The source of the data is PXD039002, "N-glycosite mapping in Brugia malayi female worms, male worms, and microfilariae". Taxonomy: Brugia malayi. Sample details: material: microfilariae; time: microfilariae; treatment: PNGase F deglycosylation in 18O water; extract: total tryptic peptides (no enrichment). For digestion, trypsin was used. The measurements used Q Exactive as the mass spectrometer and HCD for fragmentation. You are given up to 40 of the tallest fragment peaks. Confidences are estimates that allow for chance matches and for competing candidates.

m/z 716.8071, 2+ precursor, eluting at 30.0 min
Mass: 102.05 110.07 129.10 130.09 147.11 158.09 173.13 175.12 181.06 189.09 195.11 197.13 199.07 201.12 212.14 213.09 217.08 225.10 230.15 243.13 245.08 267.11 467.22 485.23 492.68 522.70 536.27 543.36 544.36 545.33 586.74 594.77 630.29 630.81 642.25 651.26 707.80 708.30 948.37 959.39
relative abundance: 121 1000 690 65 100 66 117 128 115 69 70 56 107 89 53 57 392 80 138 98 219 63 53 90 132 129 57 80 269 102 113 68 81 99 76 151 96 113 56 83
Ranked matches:
1. DETKDETEHSEL [0.90]
Modified residues: none | Theoretical neutral mass: 1431.6001 Da | Backbone bonds with an ion: 5 of 11 | Protein: BMA-ENPL-1, isoform b (bma-enpl-1, A0A1P6C609) | Residues: 778-789 | Taxon: Brugia malayi | Neutral mass: 1431.600 Da
Fragment matches: imm E = 102.05, imm H = 110.07, TK-H2O internal = 212.14, a(2) = 217.08, HS internal = 225.10, TK internal = 230.15, y(2)-H2O = 243.13, b(2) = 245.08, EH internal = 267.11, y(4)-H2O = 467.22, y(4) = 485.23, b(10)++ = 586.74, y(10)++ = 594.77, b(11)-H2O++ = 642.25, b(11)++ = 651.26, precursor-H2O++ = 707.80, precursor-H2O++ isotope = 708.30, b(8) = 948.37, y(8) = 959.39